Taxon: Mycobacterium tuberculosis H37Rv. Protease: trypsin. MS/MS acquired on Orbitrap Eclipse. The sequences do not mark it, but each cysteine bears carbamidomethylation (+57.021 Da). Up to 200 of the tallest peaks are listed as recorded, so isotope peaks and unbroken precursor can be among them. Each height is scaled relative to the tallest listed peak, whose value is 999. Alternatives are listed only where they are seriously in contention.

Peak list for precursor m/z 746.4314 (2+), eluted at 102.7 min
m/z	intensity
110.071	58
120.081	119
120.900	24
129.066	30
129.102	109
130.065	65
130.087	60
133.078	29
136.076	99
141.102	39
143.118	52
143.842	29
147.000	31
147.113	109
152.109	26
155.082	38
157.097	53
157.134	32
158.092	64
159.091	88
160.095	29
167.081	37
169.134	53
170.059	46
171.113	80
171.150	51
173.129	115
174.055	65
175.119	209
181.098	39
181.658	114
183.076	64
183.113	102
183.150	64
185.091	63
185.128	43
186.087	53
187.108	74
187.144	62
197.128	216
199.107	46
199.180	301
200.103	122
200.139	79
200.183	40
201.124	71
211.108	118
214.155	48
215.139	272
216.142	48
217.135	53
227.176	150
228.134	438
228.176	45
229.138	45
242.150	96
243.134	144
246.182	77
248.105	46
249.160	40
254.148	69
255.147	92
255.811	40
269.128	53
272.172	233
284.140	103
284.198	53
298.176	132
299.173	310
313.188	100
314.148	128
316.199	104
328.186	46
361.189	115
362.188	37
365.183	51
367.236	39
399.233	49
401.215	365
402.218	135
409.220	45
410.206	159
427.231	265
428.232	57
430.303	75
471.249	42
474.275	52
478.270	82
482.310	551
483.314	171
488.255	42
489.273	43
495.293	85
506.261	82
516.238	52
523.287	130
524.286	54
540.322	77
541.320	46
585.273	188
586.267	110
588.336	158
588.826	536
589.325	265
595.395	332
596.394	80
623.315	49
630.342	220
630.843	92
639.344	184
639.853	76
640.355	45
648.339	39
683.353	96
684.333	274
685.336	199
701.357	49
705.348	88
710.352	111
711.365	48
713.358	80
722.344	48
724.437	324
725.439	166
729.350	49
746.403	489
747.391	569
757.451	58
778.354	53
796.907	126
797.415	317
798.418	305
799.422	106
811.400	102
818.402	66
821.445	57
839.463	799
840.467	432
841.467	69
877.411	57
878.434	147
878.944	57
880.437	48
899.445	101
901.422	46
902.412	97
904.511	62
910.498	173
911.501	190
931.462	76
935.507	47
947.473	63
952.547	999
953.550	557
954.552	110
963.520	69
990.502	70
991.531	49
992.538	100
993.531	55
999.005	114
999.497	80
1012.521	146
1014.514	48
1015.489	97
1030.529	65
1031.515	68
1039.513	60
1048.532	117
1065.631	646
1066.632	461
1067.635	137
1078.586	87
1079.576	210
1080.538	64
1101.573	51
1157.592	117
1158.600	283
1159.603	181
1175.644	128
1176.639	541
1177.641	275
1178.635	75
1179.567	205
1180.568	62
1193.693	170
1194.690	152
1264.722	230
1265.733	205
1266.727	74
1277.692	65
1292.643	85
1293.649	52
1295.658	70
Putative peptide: LNAQLIDELPLPR, very high, 99%
Mods: none; Mass error: +1.7 ppm; Matched intensity: 42%; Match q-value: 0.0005
Matched peaks:
952.547 → y8
839.463 → y7
1065.631 → y9
953.550 → y8 13C
482.310 → y4
1066.632 → y9 13C
228.134 → b2
840.467 → y7 13C
595.395 → y5
724.437 → y6
299.173 → b3
199.180 → LI-CO internal
215.139 → EL-CO internal
427.231 → b4
272.172 → y2
1264.722 → y11
175.119 → y1
1265.733 → y11 13C
483.314 → y4 13C
1193.693 → y10
725.439 → y6 13C
410.206 → b4-NH3
1194.690 → y10 13C
227.176 → LI internal
243.134 → EL internal
1067.635 → y9 13C2
523.287 → b5-NH3
314.148 → NAQ internal
200.103 → AQ internal
211.108 → b2-NH3
954.552 → y8 13C2
313.188 → AQL internal
992.538 → b9-H2O
242.150 → QL internal
255.147 → y2-NH3
596.394 → y5 13C
200.139 → a2
1266.727 → y11 13C2
841.467 → y7 13C2
158.092 → y1-NH3
821.445 → y7-H2O
428.232 → b4 13C
524.286 → b5-NH3 13C
186.087 → NA internal
399.233 → a4
880.437 → b8-NH3
216.142 → EL-CO internal 13C
214.155 → QL-CO internal
409.220 → b4-H2O
229.138 → b2 13C
471.249 → LIDE internal
200.183 → LI-CO internal 13C